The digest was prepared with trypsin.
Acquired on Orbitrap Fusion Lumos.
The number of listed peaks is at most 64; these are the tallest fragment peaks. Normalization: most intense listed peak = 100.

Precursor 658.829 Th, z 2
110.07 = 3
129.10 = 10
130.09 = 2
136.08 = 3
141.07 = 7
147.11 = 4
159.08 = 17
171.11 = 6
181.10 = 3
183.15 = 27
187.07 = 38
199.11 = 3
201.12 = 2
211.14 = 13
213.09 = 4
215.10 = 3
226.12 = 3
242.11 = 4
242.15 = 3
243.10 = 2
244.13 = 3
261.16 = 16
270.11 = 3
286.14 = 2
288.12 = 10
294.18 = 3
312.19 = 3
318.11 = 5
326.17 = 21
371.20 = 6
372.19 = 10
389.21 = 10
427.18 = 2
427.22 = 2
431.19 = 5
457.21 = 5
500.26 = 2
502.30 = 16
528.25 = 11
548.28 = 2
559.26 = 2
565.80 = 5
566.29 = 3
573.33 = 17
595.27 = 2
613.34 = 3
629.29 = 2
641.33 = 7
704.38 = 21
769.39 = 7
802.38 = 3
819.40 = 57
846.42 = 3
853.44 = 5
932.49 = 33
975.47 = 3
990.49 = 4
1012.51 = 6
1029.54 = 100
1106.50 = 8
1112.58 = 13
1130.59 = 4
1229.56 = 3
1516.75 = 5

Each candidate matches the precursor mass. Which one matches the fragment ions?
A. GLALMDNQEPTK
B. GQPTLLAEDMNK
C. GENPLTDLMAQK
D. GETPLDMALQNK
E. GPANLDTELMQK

The answer is D, GETPLDMALQNK. Matching b and y ions: 3 for A, 3 for B, 4 for C, 13 for D and 2 for E.

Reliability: 99%
Fragment matches: 1029.54 [y9+]; 819.40 [y7+]; 187.07 [b2+]; 932.49 [y8+]; 183.15 [PL-CO internal]; 326.17 [PLD internal]; 704.38 [y6+]; 573.33 [y5+]; 159.08 [a2+]; 261.16 [y2+]; 502.30 [y4+]; 1112.58 [y10-H2O+]; 211.14 [PL internal]; 528.25 [PLDMA internal]; 288.12 [b3+]; 389.21 [y3+]; 372.19 [y3-NH3+]; 129.10 [y1-H2O+]; 641.33 [PLDMAL internal]; 1012.51 [y9-NH3+]; 171.11 [TP-CO internal]; 371.20 [y3-H2O+]; 431.19 [LDMA internal]; 318.11 [DMA internal]; 565.80 [y10++]; 457.21 [PLDM internal]; 1130.59 [y10+]; 147.11 [y1+]; 199.11 [TP internal]; 244.13 [y2-NH3+]; 270.11 [b3-H2O+]; 294.18 [TPL-H2O internal]; 181.10 [TP-H2O internal]; 312.19 [TPL internal]; 242.15 [LQ internal]; 802.38 [y7-NH3+]; 595.27 [b6-H2O+]; 130.09 [y1-NH3+]